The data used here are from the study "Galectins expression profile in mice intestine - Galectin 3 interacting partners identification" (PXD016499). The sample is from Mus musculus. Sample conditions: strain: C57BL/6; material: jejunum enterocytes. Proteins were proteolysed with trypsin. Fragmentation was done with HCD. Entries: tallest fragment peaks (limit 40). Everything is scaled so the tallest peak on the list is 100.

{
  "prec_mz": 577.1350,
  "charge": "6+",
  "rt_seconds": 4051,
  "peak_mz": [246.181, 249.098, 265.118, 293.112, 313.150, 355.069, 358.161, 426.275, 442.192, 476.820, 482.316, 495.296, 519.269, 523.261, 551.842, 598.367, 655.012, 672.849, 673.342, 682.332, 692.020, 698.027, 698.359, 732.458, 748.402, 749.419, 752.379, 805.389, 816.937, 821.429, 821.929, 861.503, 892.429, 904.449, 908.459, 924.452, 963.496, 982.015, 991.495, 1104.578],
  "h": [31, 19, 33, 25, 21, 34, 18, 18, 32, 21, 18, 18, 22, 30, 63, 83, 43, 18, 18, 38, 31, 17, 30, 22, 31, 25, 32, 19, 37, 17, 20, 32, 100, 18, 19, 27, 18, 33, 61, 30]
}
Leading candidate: LVSGIQHPGSAGVYETTQHFMDIKEHLHVVK, highly likely, 90%
Modifications: none; Formula: C155H241N43O45S; Precursor error: +1.5 ppm; Species: Mus musculus; Precursor neutral mass: 3456.766 Da
Fragment assignments: {"246.181": "y2", "482.316": "y4", "732.458": "y6", "861.503": "y7", "495.296": "y8(2+)", "551.842": "y9(2+)", "748.402": "y12(2+)", "816.937": "y13(2+)", "982.015": "y16(2+)", "655.012": "y16(3+)", "698.027": "y17(3+)", "752.379": "y18(3+)", "908.459": "y24(3+)", "1104.578": "b12", "904.449": "b18-H2O(2+)", "265.118": "int YE-CO", "293.112": "int YE", "313.150": "int PGSA", "698.359": "y17(3+)+i"}